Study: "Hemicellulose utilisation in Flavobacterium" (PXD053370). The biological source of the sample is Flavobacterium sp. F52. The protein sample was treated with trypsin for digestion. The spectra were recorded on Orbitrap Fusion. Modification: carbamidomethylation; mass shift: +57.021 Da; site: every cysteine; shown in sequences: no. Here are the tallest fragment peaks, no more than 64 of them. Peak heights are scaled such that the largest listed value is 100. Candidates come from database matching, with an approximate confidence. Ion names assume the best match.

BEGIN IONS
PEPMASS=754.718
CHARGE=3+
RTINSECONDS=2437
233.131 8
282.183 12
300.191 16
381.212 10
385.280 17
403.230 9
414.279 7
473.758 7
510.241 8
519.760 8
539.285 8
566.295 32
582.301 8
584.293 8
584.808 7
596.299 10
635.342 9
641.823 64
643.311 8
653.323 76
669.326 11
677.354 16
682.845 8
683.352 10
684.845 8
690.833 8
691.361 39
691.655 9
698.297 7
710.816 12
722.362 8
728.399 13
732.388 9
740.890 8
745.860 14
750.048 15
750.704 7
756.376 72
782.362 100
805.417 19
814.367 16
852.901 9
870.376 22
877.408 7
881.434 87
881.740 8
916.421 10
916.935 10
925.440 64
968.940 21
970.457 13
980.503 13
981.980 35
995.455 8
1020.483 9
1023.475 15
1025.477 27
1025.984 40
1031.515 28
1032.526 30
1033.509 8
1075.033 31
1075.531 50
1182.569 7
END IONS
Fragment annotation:
- y3 +LDR, 403.230
- y4 +Y, 566.295
- y5 +S, 653.323
- y6 +E, 782.362
- y7 +V, 881.434
- y8 +V, 980.503
- y10 +SD, 1182.569
- y16²⁺, 925.440
- y17²⁺ +L, 981.980
- y18²⁺ +V, 1031.515
- y19²⁺ +S, 1075.033
- b3 +ISV, 300.191
- b12²⁺, 641.823
- b13²⁺ +V, 691.361
- b14²⁺ +V, 740.890
- b15²⁺ +E, 805.417
- y16-H2O²⁺, 916.421
- y16-NH3²⁺, 916.935
- b3-H2O, 282.183
- b13-NH3²⁺, 682.845
- b14-NH3²⁺, 732.388
- b13-NH3²⁺ M+1, 683.352
- y19²⁺ M+1, 1075.531
Candidate: ISVLPTHAFNSDVVESYLDR (prob. 99%)
Chemical formula: C101H156N26O33; Explained intensity: 57%